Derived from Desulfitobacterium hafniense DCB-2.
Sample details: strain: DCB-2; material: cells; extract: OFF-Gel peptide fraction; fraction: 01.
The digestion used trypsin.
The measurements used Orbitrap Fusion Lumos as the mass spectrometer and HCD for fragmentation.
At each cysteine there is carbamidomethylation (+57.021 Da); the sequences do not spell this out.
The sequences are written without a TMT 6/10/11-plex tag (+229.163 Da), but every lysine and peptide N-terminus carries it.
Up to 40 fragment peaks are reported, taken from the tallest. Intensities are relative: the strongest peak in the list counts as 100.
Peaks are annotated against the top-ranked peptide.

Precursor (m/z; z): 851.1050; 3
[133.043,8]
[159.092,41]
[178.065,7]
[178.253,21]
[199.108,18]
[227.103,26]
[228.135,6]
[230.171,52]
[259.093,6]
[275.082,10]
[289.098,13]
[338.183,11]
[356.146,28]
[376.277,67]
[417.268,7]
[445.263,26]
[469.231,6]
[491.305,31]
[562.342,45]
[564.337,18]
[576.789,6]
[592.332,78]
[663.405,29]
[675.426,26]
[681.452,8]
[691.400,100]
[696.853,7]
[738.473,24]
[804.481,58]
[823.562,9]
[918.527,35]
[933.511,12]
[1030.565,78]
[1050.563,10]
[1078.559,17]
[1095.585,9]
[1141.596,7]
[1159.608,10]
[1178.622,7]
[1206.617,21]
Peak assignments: y1 at 376.277, y2 at 491.305, y3 at 562.342, y4 at 675.426, y6 at 933.511, y7 at 1030.565, y8 at 1159.608, b3 at 445.263, b4 at 592.332, b5 at 691.400, b6 at 804.481, b7 at 918.527, b8 at 1078.559, b9 at 1206.617, y8-H2O at 1141.596, a3 at 417.268, a4 at 564.337, a5 at 663.405, a8 at 1050.563, a9 at 1178.622, internal Q[Deamidated]P-CO at 199.108, internal Q[Deamidated]P at 227.103, internal LN at 228.135, internal EE at 259.093, internal NC at 275.082, internal CQ at 289.098, internal Q[Deamidated]PE at 356.146, internal PEEL at 469.231, immonium C(cam) at 133.043, immonium W at 159.092, tag ion at 230.171
Possible peptides:
#1 GGTFVLNCQWQ[Deamidated]PEELADK (0.99)
Mods: deamidation on Q11; Molecular formula: C108[13C]8H177N25[15N]2O35S; Theoretical neutral mass: 2550.2830 Da; Backbone bonds with an ion: 14 of 17; Protein: Pyruvate:ferredoxin oxidoreductase (Dhaf_0054, B8FY18); Location: 505-522; Stretches of unproven order: G1-T3